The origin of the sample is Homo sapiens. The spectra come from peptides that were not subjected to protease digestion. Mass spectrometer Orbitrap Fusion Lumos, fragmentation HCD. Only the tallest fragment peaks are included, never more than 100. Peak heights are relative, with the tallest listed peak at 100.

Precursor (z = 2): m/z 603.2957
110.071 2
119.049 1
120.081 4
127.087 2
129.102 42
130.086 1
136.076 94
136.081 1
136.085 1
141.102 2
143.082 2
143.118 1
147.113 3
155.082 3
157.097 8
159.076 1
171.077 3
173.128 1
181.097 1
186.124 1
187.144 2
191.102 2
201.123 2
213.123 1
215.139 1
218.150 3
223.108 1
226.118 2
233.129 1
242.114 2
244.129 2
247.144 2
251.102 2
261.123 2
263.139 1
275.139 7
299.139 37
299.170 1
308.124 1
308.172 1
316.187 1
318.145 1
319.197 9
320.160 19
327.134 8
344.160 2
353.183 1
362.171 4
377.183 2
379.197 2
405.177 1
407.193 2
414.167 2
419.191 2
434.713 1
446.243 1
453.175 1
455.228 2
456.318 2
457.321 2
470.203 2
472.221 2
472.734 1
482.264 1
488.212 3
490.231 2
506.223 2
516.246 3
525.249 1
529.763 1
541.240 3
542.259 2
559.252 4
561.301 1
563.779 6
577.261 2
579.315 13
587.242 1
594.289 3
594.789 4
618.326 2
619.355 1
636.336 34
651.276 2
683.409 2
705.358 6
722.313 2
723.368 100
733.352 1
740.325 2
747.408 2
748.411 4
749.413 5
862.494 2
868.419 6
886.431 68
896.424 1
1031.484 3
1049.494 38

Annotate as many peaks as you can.
GP-CO internal at 127.087, a2 at 129.102, y1-NH3 at 130.086, imm. Y at 136.076, y1 at 147.113, GP internal at 155.082, b2 at 157.097, y2-NH3 at 201.123, y2 at 218.150, YS-CO internal at 223.108, PY-CO internal at 233.129, SGP internal at 242.114, YS internal at 251.102, PY internal at 261.123, VY internal at 263.139, YY-CO internal at 299.139, YSG internal at 308.124, GPY internal at 318.145, y3 at 319.197, b3 at 320.160, YY internal at 327.134, PYT-H2O internal at 344.160, y7-H2O++ at 353.183, PYT internal at 362.171, YSGP internal at 405.177, YYS internal at 414.167, GPYT internal at 419.191, y8-H2O++ at 434.713, y4 at 482.264, y9-H2O++ at 516.246, y9++ at 525.249, y5-H2O at 561.301, y5 at 579.315, precursor-H2O++ at 594.289, precursor-H2O++ iso1 at 594.789, y6-H2O at 618.326, y6 at 636.336, y7-H2O at 705.358, y7 at 723.368, y8-H2O at 868.419, y8 at 886.431, y9-H2O at 1031.484, y9 at 1049.494

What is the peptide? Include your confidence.
GVYYSGPYTAK
Chance of being right: 0.99
Other contenders: none

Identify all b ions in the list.
b2 and b3.

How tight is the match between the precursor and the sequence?
With a calculated m/z of 603.2955, the error comes to +0.3 ppm.